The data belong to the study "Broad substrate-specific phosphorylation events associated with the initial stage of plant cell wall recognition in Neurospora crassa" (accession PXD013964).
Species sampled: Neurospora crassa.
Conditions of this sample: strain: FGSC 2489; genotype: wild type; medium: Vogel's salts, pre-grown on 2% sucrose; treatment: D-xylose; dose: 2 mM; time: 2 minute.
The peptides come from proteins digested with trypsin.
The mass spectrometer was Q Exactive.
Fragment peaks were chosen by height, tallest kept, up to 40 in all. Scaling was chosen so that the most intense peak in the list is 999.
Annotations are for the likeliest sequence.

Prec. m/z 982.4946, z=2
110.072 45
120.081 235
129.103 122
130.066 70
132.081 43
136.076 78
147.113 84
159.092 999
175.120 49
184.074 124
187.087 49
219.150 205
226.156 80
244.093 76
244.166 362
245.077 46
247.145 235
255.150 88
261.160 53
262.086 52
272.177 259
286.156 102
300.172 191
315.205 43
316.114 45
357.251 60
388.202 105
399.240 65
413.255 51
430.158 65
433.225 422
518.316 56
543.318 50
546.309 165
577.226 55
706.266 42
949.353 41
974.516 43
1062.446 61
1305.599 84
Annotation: y1 (147.113) | y2 (244.166) | y3 (357.251) | y5 (543.318) | y12 (1305.599) | b2 (247.145) | b3 (433.225) | b4 (546.309) | y1-H2O (129.103) | y2-H2O (226.156) | a2 (219.150) | a4 (518.316) | internal NE (244.093) | internal DE (245.077) | internal WL-CO (272.177) | internal VW (286.156) | internal WL (300.172) | internal ADE (316.114) | internal VWL (399.240) | internal WLL (413.255) | internal NEAD (430.158) | immonium F (120.081) | immonium W (159.092)
Peptide matches:
  FVWLLGADEFNEADIPK (0.99)
Mods: none | Elemental formula: C93H134N20O27 | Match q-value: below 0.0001 | Protein: NADH-ubiquinone oxidoreductase 78 kDa subunit, mitochondrial (nuo78, P24918) | Organism: Neurospora crassa | Order not fixed by the main ion series: F1-V2, G6-E12, A13-D14